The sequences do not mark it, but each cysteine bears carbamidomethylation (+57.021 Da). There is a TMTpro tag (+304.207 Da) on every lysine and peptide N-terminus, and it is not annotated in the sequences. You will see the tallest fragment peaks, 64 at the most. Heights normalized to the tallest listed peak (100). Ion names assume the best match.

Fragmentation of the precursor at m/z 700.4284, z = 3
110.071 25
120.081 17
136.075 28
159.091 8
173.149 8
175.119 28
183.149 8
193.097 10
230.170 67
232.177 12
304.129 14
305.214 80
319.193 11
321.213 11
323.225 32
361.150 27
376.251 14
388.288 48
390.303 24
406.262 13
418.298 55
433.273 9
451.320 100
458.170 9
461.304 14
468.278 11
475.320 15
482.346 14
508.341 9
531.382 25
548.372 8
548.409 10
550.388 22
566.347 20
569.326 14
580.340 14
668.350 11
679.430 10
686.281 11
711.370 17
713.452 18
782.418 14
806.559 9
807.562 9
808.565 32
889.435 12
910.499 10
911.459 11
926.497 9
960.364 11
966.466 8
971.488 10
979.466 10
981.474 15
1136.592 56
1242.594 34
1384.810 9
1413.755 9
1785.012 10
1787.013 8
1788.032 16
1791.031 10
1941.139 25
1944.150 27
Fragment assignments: y1 451.320, whole tag 305.214, y7 1136.592, b1 418.298, b2 531.382, a1 390.303, y2 566.347, b3^2 482.346, internal-PECALD 686.281, y5 910.499, y3 679.430, internal-PECA 458.170
Sequences that fit:
1. LLKPECALDK: 99%
Modifications: only the fixed ones; Molecular formula: C76[13C]21H166N16[15N]6O25S; Calculated monoisotopic mass: 2098.2642 Da; Precursor error: -0.4 ppm; Share of listed intensity explained: 33%; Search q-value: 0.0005; Protein's organism: Mus musculus; Stretches of unproven order: P4-E5, C6-A7

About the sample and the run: Organism(s): Mus musculus. The digesting enzyme was trypsin. Spectra were acquired on Orbitrap Fusion Lumos.